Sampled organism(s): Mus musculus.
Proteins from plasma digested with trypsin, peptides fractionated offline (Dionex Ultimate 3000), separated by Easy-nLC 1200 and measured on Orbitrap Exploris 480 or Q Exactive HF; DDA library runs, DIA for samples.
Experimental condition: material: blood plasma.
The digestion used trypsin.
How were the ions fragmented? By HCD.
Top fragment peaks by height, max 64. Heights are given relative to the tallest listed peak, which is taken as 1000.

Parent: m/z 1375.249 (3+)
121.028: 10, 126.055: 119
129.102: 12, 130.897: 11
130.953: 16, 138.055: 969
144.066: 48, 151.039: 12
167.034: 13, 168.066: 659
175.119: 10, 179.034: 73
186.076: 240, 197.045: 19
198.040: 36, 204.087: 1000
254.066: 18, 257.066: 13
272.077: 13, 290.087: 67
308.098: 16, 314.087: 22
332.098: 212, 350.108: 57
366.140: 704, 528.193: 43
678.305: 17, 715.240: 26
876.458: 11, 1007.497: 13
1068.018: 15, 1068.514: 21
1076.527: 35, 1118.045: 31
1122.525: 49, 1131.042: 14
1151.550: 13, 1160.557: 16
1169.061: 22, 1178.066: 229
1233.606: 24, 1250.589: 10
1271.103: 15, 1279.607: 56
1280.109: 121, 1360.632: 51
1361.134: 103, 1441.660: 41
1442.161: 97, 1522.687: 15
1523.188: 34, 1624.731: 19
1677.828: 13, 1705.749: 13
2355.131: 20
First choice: YKGTAGNALMDGASQLVGEN(+1970.70)R with an M+1 precursor [90%]
PTMs: an N-glycan of composition HexNAc5Hex4NeuGc1 on N20; Calculated monoisotopic mass: 4121.7364 Da; Share of listed intensity explained: 84%; Backbone bonds with an ion: 6 of 20; Protein: Fibrinogen beta chain (Fgb, Q8K0E8); Neutral mass: 4122.725 Da (M+1 peak); Residues the ladder does not order: Y1-L9, G12-A13, S14-V17, G18-N20
Ions assigned:
- HexNAc oxonium, 204.087
- HexNAc fragment oxonium, 138.055
- HexHexNAc oxonium, 366.140
- HexNAc-2H2O oxonium, 168.066
- HexNAc-H2O oxonium, 186.076
- Y1^2, 1178.066
- Y2^2 iso1, 1280.109
- Y3^2 iso1, 1361.134
- Y4^2 iso1, 1442.161
- NeuGc-H2O oxonium, 290.087
- Y2^2, 1279.607
- Y3^2, 1360.632
- b11, 1122.525
- HexNAc fragment oxonium, 144.066
- Hex2HexNAc oxonium, 528.193
- Y4^2, 1441.660
- Y0^2, 1076.527
- Y5^2 iso1, 1523.188
- Y1, 2355.131
- NeuGc oxonium, 308.098
- Y5^2, 1522.687
- b10, 1007.497
- b17, 1677.828
- b9, 876.458
- b13, 1250.589
- y1, 175.119